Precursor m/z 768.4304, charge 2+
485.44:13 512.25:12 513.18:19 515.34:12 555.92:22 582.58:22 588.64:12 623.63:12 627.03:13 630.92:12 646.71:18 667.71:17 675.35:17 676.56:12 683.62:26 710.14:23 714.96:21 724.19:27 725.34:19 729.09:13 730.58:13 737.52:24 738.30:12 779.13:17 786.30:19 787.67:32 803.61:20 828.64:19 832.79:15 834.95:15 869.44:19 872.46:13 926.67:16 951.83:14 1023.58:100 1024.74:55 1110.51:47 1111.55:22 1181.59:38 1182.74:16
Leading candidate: AVAIASPGGPEALQVR [0.99]
Calculated mass: 1534.8467 Da | Precursor error: -0.3 ppm | Bond coverage: 7 of 15 | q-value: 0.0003 | Precursor neutral mass: 1534.846 Da | Order taken from the database: A1-V2, A3-I4, G9-A12, L13-R16
Peak assignments:
* 512.25 = y10^2+
* 513.18 = b6
* 515.34 = y4
* 555.92 = y11^2+
* 683.62 = y14^2+
* 724.19 = b9 or y15-H2O^2+
* 869.44 = y8
* 926.67 = y9
* 1023.58 = y10
* 1024.74 = y10 iso1
* 1110.51 = y11
* 1111.55 = y11 iso1
* 1181.59 = y12
* 1182.74 = y12 iso1

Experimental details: The study's record names Triticum aestivum and [Pennisetum] glaucum subsp. monodii. The protease here was trypsin. MS instrument: LTQ Orbitrap Elite | fragmentation: CID. Fragments were measured at unit resolution, so match them within 0.5 m/z.